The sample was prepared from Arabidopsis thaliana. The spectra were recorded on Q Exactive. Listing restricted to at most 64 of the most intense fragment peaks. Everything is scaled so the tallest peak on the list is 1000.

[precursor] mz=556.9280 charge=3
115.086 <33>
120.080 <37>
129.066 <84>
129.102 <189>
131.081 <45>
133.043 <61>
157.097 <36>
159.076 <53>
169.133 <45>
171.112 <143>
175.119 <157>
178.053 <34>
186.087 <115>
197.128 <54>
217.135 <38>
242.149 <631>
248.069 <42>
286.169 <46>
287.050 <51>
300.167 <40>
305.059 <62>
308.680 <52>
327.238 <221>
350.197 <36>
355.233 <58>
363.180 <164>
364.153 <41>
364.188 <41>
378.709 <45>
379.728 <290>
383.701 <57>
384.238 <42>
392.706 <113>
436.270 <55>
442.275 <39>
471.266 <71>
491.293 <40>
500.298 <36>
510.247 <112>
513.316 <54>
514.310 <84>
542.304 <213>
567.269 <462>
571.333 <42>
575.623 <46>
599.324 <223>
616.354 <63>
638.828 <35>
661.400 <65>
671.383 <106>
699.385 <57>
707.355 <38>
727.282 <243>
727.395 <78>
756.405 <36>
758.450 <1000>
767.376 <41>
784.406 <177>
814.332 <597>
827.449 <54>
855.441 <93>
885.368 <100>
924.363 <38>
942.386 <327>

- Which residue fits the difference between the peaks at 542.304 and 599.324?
  The spacing of 57.020 matches glycine (G), whose residue mass is 57.021.

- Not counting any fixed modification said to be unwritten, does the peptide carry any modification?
  Yes - carbamidomethylation on C12.

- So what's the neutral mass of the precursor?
  1667.762 Da, i.e. (m/z − 1.00728) × 3.

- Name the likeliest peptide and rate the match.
  1) GRGISAGQGASC(cam)GFGMR | 0.99

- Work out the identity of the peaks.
  - y1, 175.12
- y3, 363.18
- y4, 510.25
- y5, 567.27
- y6^2, 364.15
- y7, 814.33
- y8, 885.37
- y9, 942.39
- b4, 384.24
- b5, 471.27
- b6, 542.30
- b7, 599.32
- b7^2, 300.17
- b9, 784.41
- b9^2, 392.71
- b10, 855.44
- b9-NH3, 767.38
- b9-H2O^2, 383.70
- a6, 514.31
- a7, 571.33
- a9, 756.41
- a10, 827.45
- int(AG), 129.07
- int(SA-CO), 131.08
- int(SA), 159.08
- int(GI), 171.11
- int(GQ), 186.09
- int(SC(cam)), 248.07
- imm(F), 120.08
- imm(C(cam)), 133.04
- y3 M+1, 364.19